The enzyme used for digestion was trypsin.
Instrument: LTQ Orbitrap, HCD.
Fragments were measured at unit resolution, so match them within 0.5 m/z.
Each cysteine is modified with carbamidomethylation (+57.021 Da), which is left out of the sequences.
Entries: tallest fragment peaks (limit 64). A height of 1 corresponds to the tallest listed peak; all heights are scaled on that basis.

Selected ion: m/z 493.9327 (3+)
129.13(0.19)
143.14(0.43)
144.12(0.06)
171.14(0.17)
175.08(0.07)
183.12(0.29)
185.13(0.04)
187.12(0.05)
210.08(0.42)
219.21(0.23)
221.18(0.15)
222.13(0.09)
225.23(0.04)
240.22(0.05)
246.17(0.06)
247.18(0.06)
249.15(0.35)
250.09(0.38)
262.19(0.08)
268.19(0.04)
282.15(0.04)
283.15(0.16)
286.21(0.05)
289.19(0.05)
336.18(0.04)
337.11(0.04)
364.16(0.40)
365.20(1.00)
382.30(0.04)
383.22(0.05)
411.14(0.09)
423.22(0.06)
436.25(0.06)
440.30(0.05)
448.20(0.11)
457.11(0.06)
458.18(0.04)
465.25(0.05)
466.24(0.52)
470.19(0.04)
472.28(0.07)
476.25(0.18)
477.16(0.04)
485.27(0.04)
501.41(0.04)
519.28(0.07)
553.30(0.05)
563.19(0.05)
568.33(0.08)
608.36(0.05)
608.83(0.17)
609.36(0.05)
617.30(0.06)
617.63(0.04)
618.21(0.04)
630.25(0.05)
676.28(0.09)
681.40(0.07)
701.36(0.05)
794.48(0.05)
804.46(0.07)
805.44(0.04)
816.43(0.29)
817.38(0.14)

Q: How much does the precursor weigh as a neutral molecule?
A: Result 1478.776 Da; calc: (m/z − 1.00728) × 3.

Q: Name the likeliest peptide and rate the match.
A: FVQSSHLIQHQR
Posterior probability: 0.99

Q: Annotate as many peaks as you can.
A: y7^2+ at 466.24, a2 at 219.21, b8-NH3^2+ or b8-H2O^2+ at 448.20, y4 at 568.33, y5 at 681.40, y1 at 175.08, y10^2+ at 617.30, y3 at 440.30, y9^2+ at 553.30, y6 at 794.48

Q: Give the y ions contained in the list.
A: y1, y3, y4, y5, y6, y7, y9 and y10.

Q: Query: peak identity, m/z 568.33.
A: The ion observed at m/z 568.33 is y4. It represents the last 4 residues (QHQR), charge 1+.

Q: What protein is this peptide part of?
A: Zinc finger protein 7 (Zfp7, Q3TFZ4), residues 477 to 488.

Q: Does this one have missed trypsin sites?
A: It has none.